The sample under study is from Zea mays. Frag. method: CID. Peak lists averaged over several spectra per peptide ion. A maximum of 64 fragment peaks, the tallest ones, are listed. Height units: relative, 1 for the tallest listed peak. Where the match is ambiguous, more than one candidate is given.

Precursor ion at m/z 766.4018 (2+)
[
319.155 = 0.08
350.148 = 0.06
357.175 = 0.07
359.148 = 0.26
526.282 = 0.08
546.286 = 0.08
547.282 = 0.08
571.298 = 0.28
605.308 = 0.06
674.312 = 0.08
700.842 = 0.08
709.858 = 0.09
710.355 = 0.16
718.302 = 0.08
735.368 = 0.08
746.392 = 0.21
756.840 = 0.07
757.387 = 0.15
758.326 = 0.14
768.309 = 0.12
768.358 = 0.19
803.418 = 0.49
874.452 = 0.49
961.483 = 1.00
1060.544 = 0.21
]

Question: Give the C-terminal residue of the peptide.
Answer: That is lysine (K).

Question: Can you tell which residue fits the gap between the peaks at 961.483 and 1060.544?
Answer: Subtraction gives 99.061, which matches the residue mass of valine (V) (99.068).

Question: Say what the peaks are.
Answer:
- y(3), 319.155
- y(5), 546.286
- y(7), 746.392
- y(8), 803.418
- y(9), 874.452
- y(10), 961.483
- y(11), 1060.544
- y(15)²⁺, 709.858
- b(6), 571.298
- y(15)-H2O²⁺, 700.842
- b(9)-H2O, 768.358
- parent-H2O²⁺, 757.387
- GAEV internal, 357.175
- TGAE internal, 359.148

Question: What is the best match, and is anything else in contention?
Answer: ITGAEVSAGSINLN[Deamidated]GK
Posterior probability: 95%
Lower-ranked matches: none

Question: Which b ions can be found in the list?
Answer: b6.

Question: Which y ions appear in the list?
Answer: y3, y5, y7, y8, y9, y10, y11 and y15.

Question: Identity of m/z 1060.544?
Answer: Ion: y(11). m/z: 1060.544. Corresponds to the last 11 residues (VSAGSINLNGK), charge 1+.